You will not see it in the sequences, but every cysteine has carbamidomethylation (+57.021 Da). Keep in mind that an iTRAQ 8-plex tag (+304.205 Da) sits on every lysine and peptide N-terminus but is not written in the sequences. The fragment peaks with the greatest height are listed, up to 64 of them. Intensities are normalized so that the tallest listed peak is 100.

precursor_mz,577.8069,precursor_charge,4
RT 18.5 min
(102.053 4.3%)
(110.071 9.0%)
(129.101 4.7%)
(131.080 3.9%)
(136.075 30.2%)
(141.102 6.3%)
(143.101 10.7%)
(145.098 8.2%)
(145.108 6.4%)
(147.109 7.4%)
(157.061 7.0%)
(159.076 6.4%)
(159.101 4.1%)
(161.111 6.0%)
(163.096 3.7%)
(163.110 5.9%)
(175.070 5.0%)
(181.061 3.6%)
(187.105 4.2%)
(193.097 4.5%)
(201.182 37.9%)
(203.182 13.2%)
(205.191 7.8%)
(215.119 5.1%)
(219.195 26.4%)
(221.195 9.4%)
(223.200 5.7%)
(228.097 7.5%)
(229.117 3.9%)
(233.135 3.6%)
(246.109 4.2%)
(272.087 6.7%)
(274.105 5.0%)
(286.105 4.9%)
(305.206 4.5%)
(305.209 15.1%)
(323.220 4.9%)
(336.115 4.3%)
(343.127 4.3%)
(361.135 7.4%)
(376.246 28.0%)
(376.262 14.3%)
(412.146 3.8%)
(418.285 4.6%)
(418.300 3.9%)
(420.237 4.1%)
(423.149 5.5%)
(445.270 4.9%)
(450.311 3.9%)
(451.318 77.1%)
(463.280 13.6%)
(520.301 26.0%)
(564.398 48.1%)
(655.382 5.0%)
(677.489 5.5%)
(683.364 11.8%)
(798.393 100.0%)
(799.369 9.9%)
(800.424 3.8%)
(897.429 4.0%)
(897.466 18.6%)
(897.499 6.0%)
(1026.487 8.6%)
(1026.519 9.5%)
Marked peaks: 451.318 y1, 564.398 y2, 677.489 y3, 376.246 b1, 463.280 b2, 520.301 b3, 683.364 b4, 798.393 b5, 897.466 b6, 1026.519 b7, 445.270 b2-H2O, 131.080 int SA-CO, 157.061 int SS-H2O, 159.076 int SA, 175.070 int SS, 228.097 int SSA-H2O, 229.117 int VE, 246.109 int SSA, 274.105 int SDA, 361.135 int ASSD, 423.149 int SGYD, 102.053 immonium E, 136.075 immonium Y, 305.209 cleaved tag
Possible identities:
- ASGYDVESSASSDAILK, near certain
Modifications: only the fixed ones; Calculated mass: 2307.2055 Da; Precursor mass error: -3.1 ppm; Matched intensity: 60%; Cleavages seen: 10 of 16; Neutral mass: 2307.198 Da; Stretches of unproven order: S8-A14

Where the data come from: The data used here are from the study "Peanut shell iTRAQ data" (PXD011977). The sample comes from Arachis hypogaea. Sample conditions: run type: fraction series; material: shell; extract: high-pH reversed-phase peptide fraction; itraq channels: mixed treatment conditions. The protein sample was treated with trypsin for digestion. Measurements were performed with TripleTOF 5600 as the instrument.